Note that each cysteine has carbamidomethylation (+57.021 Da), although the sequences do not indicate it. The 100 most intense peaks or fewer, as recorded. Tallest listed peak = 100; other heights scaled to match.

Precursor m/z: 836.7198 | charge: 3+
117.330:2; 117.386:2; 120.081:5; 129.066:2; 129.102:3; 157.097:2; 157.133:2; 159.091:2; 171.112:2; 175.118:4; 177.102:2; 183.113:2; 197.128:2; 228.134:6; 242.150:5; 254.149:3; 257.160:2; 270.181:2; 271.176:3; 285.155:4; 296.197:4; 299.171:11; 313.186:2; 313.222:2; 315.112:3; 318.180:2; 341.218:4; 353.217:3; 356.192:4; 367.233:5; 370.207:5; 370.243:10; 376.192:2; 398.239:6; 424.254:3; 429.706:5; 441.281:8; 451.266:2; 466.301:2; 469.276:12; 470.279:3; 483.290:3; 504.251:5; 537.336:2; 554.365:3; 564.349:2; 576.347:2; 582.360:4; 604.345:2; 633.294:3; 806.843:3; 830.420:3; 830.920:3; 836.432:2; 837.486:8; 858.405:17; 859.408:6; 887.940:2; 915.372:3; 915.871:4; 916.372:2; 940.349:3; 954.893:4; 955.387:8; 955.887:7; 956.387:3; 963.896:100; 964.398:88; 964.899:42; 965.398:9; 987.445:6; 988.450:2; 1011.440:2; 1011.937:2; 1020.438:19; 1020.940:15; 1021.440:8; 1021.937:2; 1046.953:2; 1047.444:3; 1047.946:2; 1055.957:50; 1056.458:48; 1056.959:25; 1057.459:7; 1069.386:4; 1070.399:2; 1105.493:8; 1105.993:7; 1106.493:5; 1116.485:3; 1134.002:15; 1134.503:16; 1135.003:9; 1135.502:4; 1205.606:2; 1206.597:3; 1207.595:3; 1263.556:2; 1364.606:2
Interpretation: not identified

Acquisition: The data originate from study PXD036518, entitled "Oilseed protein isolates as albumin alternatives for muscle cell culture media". Cleavage enzyme: trypsin. Recorded with HCD fragmentation (instrument: Orbitrap Exploris 480).